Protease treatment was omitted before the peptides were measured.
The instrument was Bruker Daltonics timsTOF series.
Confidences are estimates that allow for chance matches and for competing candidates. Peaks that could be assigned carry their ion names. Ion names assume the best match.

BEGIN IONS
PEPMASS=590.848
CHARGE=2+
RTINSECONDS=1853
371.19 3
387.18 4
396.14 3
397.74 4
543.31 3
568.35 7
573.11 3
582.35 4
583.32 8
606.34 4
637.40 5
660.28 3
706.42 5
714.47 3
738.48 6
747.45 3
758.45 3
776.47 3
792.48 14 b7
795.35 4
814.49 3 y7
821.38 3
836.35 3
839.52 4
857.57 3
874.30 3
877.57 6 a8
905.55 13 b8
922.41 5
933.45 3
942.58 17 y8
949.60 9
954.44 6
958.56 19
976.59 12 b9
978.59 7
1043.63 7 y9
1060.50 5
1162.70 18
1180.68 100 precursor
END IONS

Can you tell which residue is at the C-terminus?
Tryptophan, symbol W.

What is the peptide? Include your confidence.
1. HTKRVGIIAW, very strong

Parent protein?
Coronin-1B (CORO1B, Q9BR76), residues 131 to 140.